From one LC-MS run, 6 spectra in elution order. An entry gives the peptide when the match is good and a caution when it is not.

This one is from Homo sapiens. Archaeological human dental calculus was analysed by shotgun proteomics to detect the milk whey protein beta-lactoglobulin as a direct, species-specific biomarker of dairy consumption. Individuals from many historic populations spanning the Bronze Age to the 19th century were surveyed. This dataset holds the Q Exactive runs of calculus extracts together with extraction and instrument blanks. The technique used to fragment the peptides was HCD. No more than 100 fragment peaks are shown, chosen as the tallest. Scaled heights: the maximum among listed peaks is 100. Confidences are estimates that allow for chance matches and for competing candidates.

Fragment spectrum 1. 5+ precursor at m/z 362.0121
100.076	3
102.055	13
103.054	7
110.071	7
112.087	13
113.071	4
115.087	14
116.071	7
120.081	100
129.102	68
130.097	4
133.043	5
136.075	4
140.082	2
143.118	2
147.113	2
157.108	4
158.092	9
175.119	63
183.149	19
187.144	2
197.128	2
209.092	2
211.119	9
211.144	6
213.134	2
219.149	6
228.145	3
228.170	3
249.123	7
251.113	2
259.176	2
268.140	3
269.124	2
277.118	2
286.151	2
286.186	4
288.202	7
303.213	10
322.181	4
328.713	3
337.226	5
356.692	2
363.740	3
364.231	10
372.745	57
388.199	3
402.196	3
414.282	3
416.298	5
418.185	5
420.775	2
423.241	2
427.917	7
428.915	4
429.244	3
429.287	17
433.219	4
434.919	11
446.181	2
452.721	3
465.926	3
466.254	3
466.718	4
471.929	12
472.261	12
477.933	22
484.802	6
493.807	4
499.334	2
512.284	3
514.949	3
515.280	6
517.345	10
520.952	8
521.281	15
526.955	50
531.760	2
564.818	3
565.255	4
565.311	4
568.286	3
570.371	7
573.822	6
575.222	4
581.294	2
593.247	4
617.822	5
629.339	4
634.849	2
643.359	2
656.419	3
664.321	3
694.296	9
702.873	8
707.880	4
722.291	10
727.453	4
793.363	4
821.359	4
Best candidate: KVFERC[Carbamidomethyl]ELARTLKR - 0.99
Theoretical neutral mass: 1805.0094 Da
Precursor error: +8.1 ppm
Explained intensity: 60%
Cleavages seen: 12 of 13
Protein: Lysozyme C (LYZ, P61626)
Residues: 19-32
Stretches of unproven order: K1-V2
Annotation:
y1 +R	175.119
y2 +K	303.213
y3 +L	416.298
y4 +T	517.345
y4^2	259.176
y5^2 +R	337.226
y6^2 +A	372.745
y7^2 +L	429.287
y8^2 +E	493.807
y9^2 +C[Carbamidomethyl]	573.822
y10^3 +R	434.919
y11^3 +E	477.933
y12^3 +F	526.955
b2 +KV	228.170
y1-H2O	157.108
y1-NH3	158.092
y2-NH3	286.186
y4-H2O	499.334
y5-NH3	656.419
y5-NH3^2	328.713
y6-NH3	727.453
y6-H2O^2	363.740
y6-NH3^2	364.231
y7-NH3^2	420.775
y8-H2O^2	484.802
y9-H2O^2	564.818
y9-NH3^2	565.311
y11-NH3^2	707.880
b2-NH3	211.144
b5-NH3	643.359
b5-NH3^2	322.181
b6-NH3^2	402.196
b7-NH3^2	466.718
internal AR	228.145
internal FE-CO	249.123
internal ER-H2O	268.140
internal FE	277.118
internal ER	286.151
internal FER	433.219
internal ERC[Carbamidomethyl]	446.181
internal ERC[Carbamidomethyl]E	575.222
internal FERC[Carbamidomethyl]	593.247
imm E	102.055
imm R-NH3	112.087
imm F	120.081
imm C(cam)	133.043

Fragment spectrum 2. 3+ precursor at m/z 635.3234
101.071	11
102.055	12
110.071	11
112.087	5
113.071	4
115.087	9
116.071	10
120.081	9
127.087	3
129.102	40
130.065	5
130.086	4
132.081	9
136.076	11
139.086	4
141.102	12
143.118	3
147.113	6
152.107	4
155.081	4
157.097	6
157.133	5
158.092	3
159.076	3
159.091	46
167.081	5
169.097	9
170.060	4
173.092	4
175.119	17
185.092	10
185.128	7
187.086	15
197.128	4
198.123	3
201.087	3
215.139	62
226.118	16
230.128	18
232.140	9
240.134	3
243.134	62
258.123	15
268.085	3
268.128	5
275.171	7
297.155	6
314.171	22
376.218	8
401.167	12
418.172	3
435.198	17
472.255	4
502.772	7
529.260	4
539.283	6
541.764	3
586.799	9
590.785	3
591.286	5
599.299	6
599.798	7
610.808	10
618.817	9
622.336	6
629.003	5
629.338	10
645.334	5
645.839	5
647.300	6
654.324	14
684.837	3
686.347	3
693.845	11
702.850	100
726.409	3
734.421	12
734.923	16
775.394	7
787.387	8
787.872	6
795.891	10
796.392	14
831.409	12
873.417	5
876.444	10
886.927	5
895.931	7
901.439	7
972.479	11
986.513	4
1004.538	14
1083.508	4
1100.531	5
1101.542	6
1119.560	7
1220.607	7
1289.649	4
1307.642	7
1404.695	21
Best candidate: LEAWPSTDKTKREEVD - 0.99
Theoretical neutral mass: 1902.9323 Da
Precursor error: +8.4 ppm
Explained intensity: 54%
Cleavages seen: 11 of 15
Protein: Amelogenin, X isoform (AMELX, Q99217)
Residues: 176-191
Stretches of unproven order: R12-D16
Annotation:
y5	647.300
y6 +K	775.394
y7 +T	876.444
y8 +K	1004.538
y8^2	502.772
y9 +D	1119.560
y10 +T	1220.607
y10^2	610.808
y11 +S	1307.642
y11^2	654.324
y12 +P	1404.695
y12^2	702.850
y13^2 +W	795.891
y14^2 +A	831.409
y15^2 +E	895.931
b2 +LE	243.134
b3 +A	314.171
y9-H2O	1101.542
y12-H2O^2	693.845
y15-H2O^2	886.927
a2	215.139
internal PS-CO	157.097
internal PS-H2O	167.081
internal EA-CO	173.092
internal PS	185.092
internal EA	201.087
internal AW-CO	230.128
internal AW	258.123
internal PSTD	401.167
internal PSTDK	529.260
imm E	102.055
imm R-NH3	112.087
imm W	159.091
y13^2 13C	796.392

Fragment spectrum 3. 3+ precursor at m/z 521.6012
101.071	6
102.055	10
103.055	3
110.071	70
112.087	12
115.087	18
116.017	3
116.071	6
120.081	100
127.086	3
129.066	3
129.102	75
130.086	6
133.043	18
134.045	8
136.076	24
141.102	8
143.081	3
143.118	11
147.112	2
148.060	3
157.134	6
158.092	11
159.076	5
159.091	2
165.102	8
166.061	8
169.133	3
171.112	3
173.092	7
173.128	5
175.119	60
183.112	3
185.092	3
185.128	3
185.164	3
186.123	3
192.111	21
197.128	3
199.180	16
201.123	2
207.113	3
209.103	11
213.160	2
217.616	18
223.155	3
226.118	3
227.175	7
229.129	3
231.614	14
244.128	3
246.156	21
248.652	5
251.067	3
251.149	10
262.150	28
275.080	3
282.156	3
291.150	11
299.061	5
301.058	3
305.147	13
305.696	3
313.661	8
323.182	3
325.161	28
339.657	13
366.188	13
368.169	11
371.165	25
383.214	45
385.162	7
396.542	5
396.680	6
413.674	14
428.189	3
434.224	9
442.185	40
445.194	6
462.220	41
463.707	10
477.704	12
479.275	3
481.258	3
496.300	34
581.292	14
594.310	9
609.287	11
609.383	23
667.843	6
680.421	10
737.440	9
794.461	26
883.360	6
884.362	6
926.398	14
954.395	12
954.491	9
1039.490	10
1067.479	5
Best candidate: [Gln->pyro-Glu]-QGRHFC[Carbamidomethyl]GGALIHAR - 0.99
Theoretical neutral mass: 1561.7684 Da
Precursor error: +8.5 ppm
Explained intensity: 66%
Cleavages seen: 11 of 13
Protein: Azurocidin (AZU1, P20160)
Residues: 47-60
Stretches of unproven order: Q1-R3
Annotation:
y1 +R	175.119
y2 +A	246.156
y3 +H	383.214
y3^2	192.111
y4 +I	496.300
y4^2	248.652
y5 +L	609.383
y6 +A	680.421
y7 +G	737.440
y8 +G	794.461
y9 +C[Carbamidomethyl]	954.491
b3 +[Gln->pyro-Glu]-QGR	325.161
b4 +H	462.220
b4^2	231.614
b5 +F	609.287
b5^2	305.147
b6^2 +C[Carbamidomethyl]	385.162
b7^2 +G	413.674
b8 +G	883.360
b8^2	442.185
b9 +A	954.395
b9^2	477.704
b10 +L	1067.479
y1-NH3	158.092
y2-NH3	229.129
y3-NH3	366.188
y4-NH3	479.275
b4-NH3	445.194
a4	434.224
a5	581.292
a9	926.398
a10	1039.490
internal GA	129.066
internal AL-CO	157.134
internal AL	185.128
internal LI-CO	199.180
internal HA	209.103
internal IH-CO	223.155
internal LI	227.175
internal IH	251.149
internal C[Carbamidomethyl]GG	275.080
imm Q	101.071
imm H	110.071
imm R-NH3	112.087
imm F	120.081
imm C(cam)	133.043
b8 13C	884.362

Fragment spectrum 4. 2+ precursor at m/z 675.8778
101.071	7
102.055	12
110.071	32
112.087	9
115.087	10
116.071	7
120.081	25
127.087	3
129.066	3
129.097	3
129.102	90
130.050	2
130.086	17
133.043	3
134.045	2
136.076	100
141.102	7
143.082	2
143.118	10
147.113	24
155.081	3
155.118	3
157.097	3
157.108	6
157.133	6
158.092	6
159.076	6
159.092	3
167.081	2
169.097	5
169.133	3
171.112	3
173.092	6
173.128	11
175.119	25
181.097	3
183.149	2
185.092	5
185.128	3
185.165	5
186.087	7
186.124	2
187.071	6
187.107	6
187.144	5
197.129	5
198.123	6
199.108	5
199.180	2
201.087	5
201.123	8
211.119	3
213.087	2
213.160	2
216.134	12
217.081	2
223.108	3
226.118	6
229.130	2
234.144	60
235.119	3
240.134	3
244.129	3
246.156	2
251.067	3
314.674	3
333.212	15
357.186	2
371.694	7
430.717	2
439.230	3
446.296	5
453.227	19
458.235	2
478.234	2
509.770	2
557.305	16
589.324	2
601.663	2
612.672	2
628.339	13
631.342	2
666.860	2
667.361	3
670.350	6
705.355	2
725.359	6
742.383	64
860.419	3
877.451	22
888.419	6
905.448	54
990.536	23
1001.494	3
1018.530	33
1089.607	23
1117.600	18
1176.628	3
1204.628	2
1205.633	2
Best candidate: SSSALYPVGRVSK - 0.35
Annotation:
y1 +K	147.113
y2 +S	234.144
y3 +V	333.212
b10	1018.530
b10^2	509.770
b11 +V	1117.600
b12 +S	1204.628
y1-H2O	129.102
y1-NH3	130.086
y2-H2O	216.134
a10	990.536
a11	1089.607
a12	1176.628
prec-H2O^2	666.860
prec-NH3^2	667.361
imm R-NH3	112.087
imm Y	136.076
b12 13C	1205.633

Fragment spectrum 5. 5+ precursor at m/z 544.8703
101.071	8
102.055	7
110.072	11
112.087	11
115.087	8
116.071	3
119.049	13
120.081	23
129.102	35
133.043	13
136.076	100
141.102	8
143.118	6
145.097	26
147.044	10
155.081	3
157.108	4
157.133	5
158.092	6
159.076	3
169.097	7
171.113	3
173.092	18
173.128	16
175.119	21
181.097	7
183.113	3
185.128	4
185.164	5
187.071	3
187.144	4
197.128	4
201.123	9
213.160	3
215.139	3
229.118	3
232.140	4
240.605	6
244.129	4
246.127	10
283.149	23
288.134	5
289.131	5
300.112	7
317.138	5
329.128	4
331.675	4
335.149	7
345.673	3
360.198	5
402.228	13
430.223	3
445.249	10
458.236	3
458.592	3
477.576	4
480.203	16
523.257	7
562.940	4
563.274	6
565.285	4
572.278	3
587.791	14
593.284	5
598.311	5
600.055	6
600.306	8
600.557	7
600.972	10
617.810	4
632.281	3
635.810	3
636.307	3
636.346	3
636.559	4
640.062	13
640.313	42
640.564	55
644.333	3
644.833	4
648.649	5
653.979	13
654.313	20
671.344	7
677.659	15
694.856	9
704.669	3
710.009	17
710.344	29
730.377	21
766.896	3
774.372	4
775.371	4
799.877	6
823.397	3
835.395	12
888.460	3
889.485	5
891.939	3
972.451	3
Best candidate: YC[Carbamidomethyl]RIPAC[Carbamidomethyl]IAGERRYGTC[Carbamidomethyl]IYQGR - 0.90
Theoretical neutral mass: 2719.2894 Da
Precursor error: +9.5 ppm
Explained intensity: 36%
Cleavages seen: 10 of 21
Stretches of unproven order: Y1-R3, C7-I8, A9-C17
Annotation:
y1 +R	175.119
y2 +G	232.140
y3 +Q	360.198
y4 +Y	523.257
y5 +I	636.346
y14^3	562.940
y16^3 +C[Carbamidomethyl]I	653.979
y17^3 +A	677.659
y18^3 +P	710.009
b3 +YC[Carbamidomethyl]R	480.203
b3^2	240.605
b4 +I	593.284
b5^2 +P	345.673
y1-H2O	157.108
y1-NH3	158.092
y13-NH3^2	799.877
y14-NH3^2	835.395
y15-NH3^2	891.939
internal PAC[Carbamidomethyl]	329.128
internal C[Carbamidomethyl]RI	430.223
imm Q	101.071
imm E	102.055
imm R-NH3	112.087
imm C(cam)	133.043
imm Y	136.076
y14^3 13C	563.274
y16^3 13C	654.313
y18^3 13C	710.344

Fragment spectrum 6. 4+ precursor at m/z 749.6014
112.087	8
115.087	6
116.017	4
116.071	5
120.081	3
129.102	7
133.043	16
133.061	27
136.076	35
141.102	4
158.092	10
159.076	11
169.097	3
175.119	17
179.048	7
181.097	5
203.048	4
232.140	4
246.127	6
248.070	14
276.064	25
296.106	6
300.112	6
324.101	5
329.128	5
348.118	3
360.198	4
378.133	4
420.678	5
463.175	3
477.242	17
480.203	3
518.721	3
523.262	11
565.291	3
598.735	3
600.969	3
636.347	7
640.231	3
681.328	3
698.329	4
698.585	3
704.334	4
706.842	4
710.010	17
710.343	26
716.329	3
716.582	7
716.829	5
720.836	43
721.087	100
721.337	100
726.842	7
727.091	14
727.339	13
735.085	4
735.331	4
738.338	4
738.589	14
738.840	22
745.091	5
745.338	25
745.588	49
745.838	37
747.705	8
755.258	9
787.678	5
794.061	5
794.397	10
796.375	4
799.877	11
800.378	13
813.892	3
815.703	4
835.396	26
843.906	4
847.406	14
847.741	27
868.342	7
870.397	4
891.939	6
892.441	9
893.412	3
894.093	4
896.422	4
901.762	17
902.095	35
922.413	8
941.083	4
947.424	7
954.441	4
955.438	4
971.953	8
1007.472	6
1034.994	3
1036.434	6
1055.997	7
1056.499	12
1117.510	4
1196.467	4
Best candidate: DC[Carbamidomethyl]YC[Carbamidomethyl]RIPAC[Carbamidomethyl]IAGERRYGTC[Carbamidomethyl]IYQGR - 0.99
Theoretical neutral mass: 2994.3470 Da
Precursor error: +9.9 ppm
Explained intensity: 66%
Cleavages seen: 16 of 23
Protein: Neutrophil defensin 3 (DEFA3, P59666)
Residues: 65-88
Stretches of unproven order: Y3-R5, P7-A8, A11-E13, G17-T18
Annotation:
y1 +R	175.119
y2 +G	232.140
y3 +Q	360.198
y4 +Y	523.262
y5 +I	636.347
y6 +C[Carbamidomethyl]	796.375
y8 +GT	954.441
y9 +Y	1117.510
y11^3 +RR	477.242
y14^2 +AGE	843.906
y18^3	710.010
y19^3 +I	747.705
y23^4	720.836
b2 +DC[Carbamidomethyl]	276.064
b5 +YC[Carbamidomethyl]R	755.258
b5^2	378.133
b6 +I	868.342
b8 +PA	1036.434
b8^2	518.721
b9 +C[Carbamidomethyl]	1196.467
b9^2	598.735
b23^3	941.083
y1-NH3	158.092
y11-NH3^2	706.842
y13-NH3^2	799.877
y14-NH3^2	835.396
y15-NH3^2	891.939
y16-NH3^2	971.953
y17-NH3^2	1007.472
y18-NH3^2	1055.997
a2	248.070
prec-H2O^4	745.091
prec-NH3^4	745.338
internal PAC[Carbamidomethyl]	329.128
internal YC[Carbamidomethyl]R	480.203
internal C[Carbamidomethyl]YC[Carbamidomethyl]R	640.231
imm R-NH3	112.087
imm C(cam)	133.043
imm Y	136.076
y18^3 13C	710.343
y23^4 13C	721.087
y23^4 13C2	721.337
prec-NH3^4 13C	745.588
prec-NH3^4 13C2	745.838
y13-NH3^2 13C	800.378
y15-NH3^2 13C	892.441
y8 13C	955.438
y18-NH3^2 13C	1056.499